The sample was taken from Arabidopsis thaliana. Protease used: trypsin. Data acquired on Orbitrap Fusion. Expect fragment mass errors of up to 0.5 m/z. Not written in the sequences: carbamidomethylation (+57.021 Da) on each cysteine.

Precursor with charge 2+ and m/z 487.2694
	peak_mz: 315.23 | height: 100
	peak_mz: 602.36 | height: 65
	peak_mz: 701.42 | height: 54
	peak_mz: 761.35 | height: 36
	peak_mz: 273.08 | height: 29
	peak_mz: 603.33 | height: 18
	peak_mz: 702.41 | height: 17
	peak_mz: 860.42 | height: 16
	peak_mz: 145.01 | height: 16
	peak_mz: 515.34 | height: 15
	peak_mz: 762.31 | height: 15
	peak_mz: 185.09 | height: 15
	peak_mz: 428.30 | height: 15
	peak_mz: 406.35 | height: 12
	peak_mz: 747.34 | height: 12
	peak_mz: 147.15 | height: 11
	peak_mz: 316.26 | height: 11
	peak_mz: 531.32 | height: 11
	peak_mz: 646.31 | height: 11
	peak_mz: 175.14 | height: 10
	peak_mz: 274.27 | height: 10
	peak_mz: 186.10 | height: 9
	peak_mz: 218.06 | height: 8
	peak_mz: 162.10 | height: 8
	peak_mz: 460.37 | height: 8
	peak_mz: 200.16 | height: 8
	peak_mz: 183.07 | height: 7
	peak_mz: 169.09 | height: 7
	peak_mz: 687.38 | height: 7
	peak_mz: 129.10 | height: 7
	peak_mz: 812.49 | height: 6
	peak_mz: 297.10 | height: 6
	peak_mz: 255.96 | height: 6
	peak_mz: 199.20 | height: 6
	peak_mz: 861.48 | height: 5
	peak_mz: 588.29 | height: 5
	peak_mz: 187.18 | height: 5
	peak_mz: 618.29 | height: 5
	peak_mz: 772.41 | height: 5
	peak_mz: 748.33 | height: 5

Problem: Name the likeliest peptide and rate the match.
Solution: {"SGQVSSLPAK": "99%"}

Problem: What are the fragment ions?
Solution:
129.10  y1-H2O
145.01  b2
147.15  y1
200.16  y2-H2O
218.06  y2
255.96  b3-NH3
273.08  b3
297.10  y3-H2O
315.23  y3
406.35  y8-H2O++
428.30  y4
515.34  y5
602.36  y6
603.33  y6 isotope
701.42  y7
702.41  y7 isotope
812.49  y8-NH3

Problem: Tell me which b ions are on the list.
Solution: b2 and b3.

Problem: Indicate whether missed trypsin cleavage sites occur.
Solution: None present.

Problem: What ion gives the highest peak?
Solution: For m/z 315.23, the assignment is y3: the last 3 residues (PAK), charge 1+.